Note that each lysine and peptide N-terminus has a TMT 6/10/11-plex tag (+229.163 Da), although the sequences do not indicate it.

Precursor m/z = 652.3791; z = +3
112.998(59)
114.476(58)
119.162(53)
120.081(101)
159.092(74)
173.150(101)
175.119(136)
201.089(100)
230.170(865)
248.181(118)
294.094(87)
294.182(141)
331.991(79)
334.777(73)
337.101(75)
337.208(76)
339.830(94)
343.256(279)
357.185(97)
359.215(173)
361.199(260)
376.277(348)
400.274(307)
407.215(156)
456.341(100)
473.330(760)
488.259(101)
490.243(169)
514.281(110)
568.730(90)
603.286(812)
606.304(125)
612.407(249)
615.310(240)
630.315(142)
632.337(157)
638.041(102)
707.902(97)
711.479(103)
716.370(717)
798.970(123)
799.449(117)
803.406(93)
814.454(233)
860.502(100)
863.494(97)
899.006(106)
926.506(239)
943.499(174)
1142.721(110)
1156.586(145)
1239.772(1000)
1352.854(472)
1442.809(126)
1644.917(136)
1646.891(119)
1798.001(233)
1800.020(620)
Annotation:
376.277: y1 +K
473.330: y2 +P
400.274: y5^2 +AVR
1142.721: y8 +LTE
1239.772: y9 +P
1352.854: y10 +L
798.970: y12^2 +ED
359.215: b1 +E
488.259: b2 +E
603.286: b3 +D
716.370: b4 +L
926.506: b6 +PL
1156.586: b8 +TE
612.407: y3-NH3
711.479: y4-NH3
201.089: internal-EA
230.170: whole tag
Interpretation: EEDLPLTEAVRPK (firm, 99%)
Mods: only the fixed ones
Elemental formula: C81[13C]8H149N19[15N]2O27
Cleavages seen: 9 of 12
From protein: Synapse-associated protein 1 (SYAP1, A0A8C0SKE8)
Position in protein: 241-253
Precursor neutral mass: 1954.115 Da

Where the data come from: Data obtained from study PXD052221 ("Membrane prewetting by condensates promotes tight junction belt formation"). The sample was sourced from Canis lupus familiaris. The sample: strain: MDCK-II. Proteins were cut into peptides with trypsin. Measured on Orbitrap Fusion Lumos.